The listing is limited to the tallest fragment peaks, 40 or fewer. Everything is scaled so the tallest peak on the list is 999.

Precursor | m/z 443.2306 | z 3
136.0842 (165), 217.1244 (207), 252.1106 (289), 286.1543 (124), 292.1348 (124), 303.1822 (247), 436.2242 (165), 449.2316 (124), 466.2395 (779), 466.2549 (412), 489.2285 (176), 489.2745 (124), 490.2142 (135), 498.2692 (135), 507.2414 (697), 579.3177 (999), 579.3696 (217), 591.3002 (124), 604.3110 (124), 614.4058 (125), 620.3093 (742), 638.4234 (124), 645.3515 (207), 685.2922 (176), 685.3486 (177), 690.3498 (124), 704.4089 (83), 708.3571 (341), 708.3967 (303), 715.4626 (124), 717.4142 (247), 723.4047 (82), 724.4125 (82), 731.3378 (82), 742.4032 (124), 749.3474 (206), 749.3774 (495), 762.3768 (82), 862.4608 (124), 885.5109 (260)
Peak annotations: y2 +QR 303.1822; y3 +Y 466.2395; y4 +I 579.3177; y5 +E 708.3571; b2 +NH 252.1106; b5 +PSA 507.2414; b6 +L 620.3093; b7 +E 749.3474; b8 +I 862.4608; y2-NH3 286.1543; y3-NH3 449.2316; y5-H2O 690.3498; b5-H2O 489.2285; b5-NH3 490.2142; b7-H2O 731.3378
ID: NHPSALEIYQR
Confidence: 99%
Mods: none
Molecular formula: C58H90N18O18
Monoisotopic mass: 1326.6680 Da
Error: +1.4 ppm
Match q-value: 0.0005
Measured neutral mass: 1326.670 Da
Order not fixed by the main ion series: N1-H2, P3-A5, Q10-R11

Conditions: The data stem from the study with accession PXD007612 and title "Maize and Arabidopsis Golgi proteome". Organisms in this study: Arabidopsis thaliana and Zea mays. Digested with trypsin. The instrument used was TripleTOF 5600.